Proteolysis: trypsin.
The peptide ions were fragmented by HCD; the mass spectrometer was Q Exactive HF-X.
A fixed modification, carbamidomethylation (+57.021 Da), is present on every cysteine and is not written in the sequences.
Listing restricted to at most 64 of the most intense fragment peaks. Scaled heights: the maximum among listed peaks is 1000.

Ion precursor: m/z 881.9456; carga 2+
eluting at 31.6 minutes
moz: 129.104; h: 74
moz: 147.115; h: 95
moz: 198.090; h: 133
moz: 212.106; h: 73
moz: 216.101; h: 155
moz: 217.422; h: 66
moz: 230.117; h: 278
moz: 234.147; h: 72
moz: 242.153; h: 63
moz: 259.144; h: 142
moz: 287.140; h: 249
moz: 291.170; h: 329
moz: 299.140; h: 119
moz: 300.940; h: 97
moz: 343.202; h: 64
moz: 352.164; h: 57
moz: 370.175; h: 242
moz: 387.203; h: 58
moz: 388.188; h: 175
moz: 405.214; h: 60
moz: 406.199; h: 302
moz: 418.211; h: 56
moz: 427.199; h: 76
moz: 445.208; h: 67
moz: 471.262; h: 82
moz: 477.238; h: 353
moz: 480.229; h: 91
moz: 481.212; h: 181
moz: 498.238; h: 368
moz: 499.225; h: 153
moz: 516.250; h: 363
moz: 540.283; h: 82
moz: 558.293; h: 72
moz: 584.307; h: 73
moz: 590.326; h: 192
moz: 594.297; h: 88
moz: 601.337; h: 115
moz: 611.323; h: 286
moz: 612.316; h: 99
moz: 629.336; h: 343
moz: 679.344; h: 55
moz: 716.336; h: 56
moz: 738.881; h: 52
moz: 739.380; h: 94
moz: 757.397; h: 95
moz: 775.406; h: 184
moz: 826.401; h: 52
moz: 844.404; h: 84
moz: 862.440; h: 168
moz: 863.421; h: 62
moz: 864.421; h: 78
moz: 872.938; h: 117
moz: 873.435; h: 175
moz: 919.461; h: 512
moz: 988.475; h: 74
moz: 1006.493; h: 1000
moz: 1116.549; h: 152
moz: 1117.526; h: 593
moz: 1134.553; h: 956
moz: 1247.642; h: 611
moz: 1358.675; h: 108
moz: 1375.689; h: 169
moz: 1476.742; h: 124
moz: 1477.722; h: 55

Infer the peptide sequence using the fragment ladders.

A neutral mass of 1761.877 Da follows from the precursor at m/z 881.9456 with charge 2+.

The y series goes from the C-terminus, and its starting value is water plus a proton (19.018):
y1 147.115: +128.097 = K
y2 234.147: +87.032 = S
y3 291.170: +57.023 = G
y4 406.199: +115.029 = D
y5 477.238: +71.039 = A
y6 590.326: +113.088 = L/I
y8 775.406: +185.080 = a gap that fits A + N, or G + Q (order open)
y9 862.440: +87.034 = S
y10 919.461: +57.021 = G
y11 1006.493: +87.032 = S
y12 1134.553: +128.060 = Q
y13 1247.642: +113.089 = L/I
y14 1375.689: +128.047 = Q
y15 1476.742: +101.053 = T
Going from the last y ion to the whole peptide (MH+): 286.14 = an open gap

Start at 1.007 (a proton) and follow the b series from the N-terminus:
b? 216.101: +215.094 = a gap that fits N + T, or Q + S (order open)
b? 287.140: +71.039 = A
b? 388.188: +101.048 = T
b? 516.250: +128.062 = Q
b? 629.336: +113.086 = L/I
b? 757.397: +128.061 = Q
b? 988.475: +231.078 = a gap that fits A + C(+57.02) (order open)

What the steps support is <gap 215.094>ATQLQSGS<gap 185.080>LADGSK; they leave the rest open. Each L may be isoleucine.

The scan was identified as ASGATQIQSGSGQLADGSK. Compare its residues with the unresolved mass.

215.094: ASG, 215.091 by calculation
185.080: GQ, 185.080 by calculation
Its calculated mass is 1761.849 Da, and the precursor gives 1761.877.

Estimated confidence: 0.99
Fragment assignments: y1 +K (147.115), y2 +S (234.147), y3 +G (291.170), y4 +D (406.199), y5 +A (477.238), y6 +L (590.326), y8 +GQ (775.406), y9 +S (862.440), y10 +G (919.461), y11 +S (1006.493), y12 +Q (1134.553), y13 +I (1247.642), y14 +Q (1375.689), y15 +T (1476.742), y15++ (738.881), b3 +ASG (216.101), b4 +A (287.140), b5 +T (388.188), b6 +Q (516.250), b7 +I (629.336), b8 +Q (757.397), b11 +SGS (988.475), y1-H2O (129.104), y12-H2O (1116.549), y12-NH3 (1117.526), y14-NH3 (1358.675), y14-H2O++ (679.344), b3-H2O (198.090), b5-H2O (370.175), b6-H2O (498.238), b6-NH3 (499.225), b7-H2O (611.323), b7-NH3 (612.316), b8-H2O (739.380), a4 (259.144), a7 (601.337), precursor-H2O++ (872.938), precursor-NH3++ (873.435), TQ-H2O internal (212.106), TQ internal (230.117), QI internal (242.153), TQI internal (343.202), TQIQ internal (471.262)